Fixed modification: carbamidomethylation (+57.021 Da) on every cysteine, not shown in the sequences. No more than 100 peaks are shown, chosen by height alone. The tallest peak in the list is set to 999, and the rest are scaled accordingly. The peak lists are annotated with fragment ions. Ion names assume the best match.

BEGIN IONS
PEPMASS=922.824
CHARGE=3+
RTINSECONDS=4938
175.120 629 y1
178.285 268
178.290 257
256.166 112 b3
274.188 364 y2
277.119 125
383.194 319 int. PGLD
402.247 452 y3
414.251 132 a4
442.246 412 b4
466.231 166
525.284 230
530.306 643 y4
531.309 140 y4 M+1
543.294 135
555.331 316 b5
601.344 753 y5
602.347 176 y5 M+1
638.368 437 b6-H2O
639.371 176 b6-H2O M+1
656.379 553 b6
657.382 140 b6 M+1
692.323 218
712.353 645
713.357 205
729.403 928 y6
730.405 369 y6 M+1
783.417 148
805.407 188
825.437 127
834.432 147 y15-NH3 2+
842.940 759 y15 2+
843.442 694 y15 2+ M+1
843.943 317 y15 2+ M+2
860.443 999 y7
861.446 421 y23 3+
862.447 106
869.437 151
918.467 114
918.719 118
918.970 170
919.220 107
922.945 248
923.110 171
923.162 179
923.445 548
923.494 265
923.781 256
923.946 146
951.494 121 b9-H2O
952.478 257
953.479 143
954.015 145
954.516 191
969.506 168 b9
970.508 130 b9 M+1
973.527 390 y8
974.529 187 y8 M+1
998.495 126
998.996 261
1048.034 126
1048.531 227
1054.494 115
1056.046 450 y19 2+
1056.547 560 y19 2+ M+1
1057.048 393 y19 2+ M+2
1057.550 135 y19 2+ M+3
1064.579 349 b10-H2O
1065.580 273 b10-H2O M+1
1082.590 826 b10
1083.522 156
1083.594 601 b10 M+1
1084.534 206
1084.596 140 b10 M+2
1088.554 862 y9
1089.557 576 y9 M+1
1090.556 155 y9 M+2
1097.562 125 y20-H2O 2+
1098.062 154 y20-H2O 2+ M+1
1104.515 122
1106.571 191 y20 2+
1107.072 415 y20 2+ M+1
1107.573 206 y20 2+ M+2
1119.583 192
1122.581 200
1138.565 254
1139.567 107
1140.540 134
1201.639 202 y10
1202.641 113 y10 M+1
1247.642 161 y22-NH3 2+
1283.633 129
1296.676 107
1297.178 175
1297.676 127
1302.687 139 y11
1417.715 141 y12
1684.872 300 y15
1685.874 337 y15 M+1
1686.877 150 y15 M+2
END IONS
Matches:
  IAAWLTPDTIPGLDTLDLMQAQQVR [confident]
Chemical formula: C123H200N32O38S | Theoretical neutral mass: 2765.4422 Da | Matched intensity: 69% | Protein's organism: Escherichia coli | Order taken from the database: I1-A2, P7-T9, P11-L13

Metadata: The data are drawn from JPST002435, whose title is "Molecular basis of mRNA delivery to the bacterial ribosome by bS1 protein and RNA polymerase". The sample was prepared from Escherichia coli. Sample details: fraction: peptide SEC fraction 6. Proteins were proteolysed with trypsin. Mass spectrometer: Orbitrap Fusion Lumos. Fragmentation method: HCD.